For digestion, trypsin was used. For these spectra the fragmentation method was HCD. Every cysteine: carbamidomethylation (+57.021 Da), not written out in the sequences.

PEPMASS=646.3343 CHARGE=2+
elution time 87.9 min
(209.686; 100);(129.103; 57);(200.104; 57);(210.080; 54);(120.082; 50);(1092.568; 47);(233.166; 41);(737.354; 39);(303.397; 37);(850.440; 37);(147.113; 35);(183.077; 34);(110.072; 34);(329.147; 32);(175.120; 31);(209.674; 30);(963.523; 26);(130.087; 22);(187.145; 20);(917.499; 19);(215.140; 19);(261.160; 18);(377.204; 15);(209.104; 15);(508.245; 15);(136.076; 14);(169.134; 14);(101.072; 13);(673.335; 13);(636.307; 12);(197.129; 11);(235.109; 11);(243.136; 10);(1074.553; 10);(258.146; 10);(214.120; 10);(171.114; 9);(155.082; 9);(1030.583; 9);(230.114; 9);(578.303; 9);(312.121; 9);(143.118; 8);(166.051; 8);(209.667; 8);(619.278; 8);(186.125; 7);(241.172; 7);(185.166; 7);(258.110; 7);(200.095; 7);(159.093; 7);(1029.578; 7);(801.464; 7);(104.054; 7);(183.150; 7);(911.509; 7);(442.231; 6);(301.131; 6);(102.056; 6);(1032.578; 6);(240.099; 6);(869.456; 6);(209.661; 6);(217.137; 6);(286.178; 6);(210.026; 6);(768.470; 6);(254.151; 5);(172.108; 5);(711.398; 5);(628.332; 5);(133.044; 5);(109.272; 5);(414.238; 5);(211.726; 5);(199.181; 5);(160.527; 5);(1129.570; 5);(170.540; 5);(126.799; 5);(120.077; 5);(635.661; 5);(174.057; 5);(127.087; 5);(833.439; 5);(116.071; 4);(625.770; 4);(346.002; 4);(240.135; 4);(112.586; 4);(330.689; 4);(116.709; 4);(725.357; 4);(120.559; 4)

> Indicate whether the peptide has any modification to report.
No modification to report.

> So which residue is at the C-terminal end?
Lysine [K].

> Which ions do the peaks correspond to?
Imm-Q 101.072 | Imm-E 102.056 | Imm-M 104.054 | y(1)-H2O 129.103 | y(1)-NH3 130.087 | y(1) 147.113 | a(2) 172.108 | b(2)-NH3 183.077 | b(2) 200.104 | y(2)-H2O 258.146 | b(3)-NH3 312.121 | b(3) 329.147 | y(3) 377.204 | a(4) 414.238 | b(4) 442.231 | y(4) 508.245 | y(5)-NH3 619.278 | y(5) 636.307 | y(6) 737.354 | y(7) 850.440 | y(8) 963.523 | y(9)-H2O 1074.553 | y(9) 1092.568

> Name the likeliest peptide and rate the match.
AQELLTQMTEK
How sure: 99%
Not ruled out: nothing close

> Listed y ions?
y1, y3, y4, y5, y6, y7, y8 and y9.

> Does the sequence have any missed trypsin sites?
There are none.

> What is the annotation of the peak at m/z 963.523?
m/z 963.523 is due to y(8), that is, the last 8 residues (LLTQMTEK), charge 1+.